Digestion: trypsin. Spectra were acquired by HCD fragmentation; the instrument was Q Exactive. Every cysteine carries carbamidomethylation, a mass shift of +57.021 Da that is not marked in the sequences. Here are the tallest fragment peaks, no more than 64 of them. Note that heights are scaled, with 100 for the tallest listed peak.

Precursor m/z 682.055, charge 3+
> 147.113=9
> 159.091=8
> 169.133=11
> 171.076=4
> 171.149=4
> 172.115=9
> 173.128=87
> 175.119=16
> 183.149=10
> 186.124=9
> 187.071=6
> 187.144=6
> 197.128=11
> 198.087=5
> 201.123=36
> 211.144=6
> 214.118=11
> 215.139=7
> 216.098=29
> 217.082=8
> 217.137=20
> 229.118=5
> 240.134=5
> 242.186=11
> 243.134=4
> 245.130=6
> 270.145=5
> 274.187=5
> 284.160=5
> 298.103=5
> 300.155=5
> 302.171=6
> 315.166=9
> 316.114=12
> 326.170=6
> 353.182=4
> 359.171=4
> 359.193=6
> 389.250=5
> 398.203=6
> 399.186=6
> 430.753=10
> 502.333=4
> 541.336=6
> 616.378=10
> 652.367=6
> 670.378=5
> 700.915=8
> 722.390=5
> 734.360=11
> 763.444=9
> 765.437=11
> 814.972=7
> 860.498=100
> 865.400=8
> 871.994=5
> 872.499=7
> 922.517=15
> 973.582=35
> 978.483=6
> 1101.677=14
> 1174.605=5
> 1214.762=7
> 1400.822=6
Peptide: SLTNVEGELKLPFNLTLR
Posterior probability: 0.99
Alternative assignments: none in contention
Monoisotopic mass: 2043.1364 Da
Share of listed intensity explained: 79%
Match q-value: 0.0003
Residues whose order the peaks leave open: S1-L2, G7-E8, T16-L17
Ions assigned: 173.128 a2, 175.119 y1, 183.149 internal LP-CO, 186.124 y3-H2O²⁺, 187.071 internal EG, 187.144 internal LT-CO, 197.128 internal LT-H2O, 198.087 internal TN-H2O, 201.123 b2, 211.144 internal LP, 214.118 internal NV, 215.139 internal LT, 216.098 internal TN, 229.118 internal VE, 242.186 internal LK, 243.134 internal EL, 245.130 internal PF, 284.160 b3-H2O, 298.103 internal EGE-H2O, 300.155 internal GEL, 302.171 b3, 315.166 internal TNV, 316.114 internal EGE, 359.171 internal PFN, 389.250 y3, 398.203 b4-H2O, 399.186 b4-NH3, 430.753 y7²⁺, 502.333 y4, 616.378 y5, 700.915 y12²⁺, 763.444 y6, 765.437 y13²⁺, 814.972 y14²⁺, 860.498 y7, 871.994 y15²⁺, 872.499 y15²⁺ iso1, 922.517 y16²⁺, 973.582 y8, 1101.677 y9, 1214.762 y10, 1400.822 y12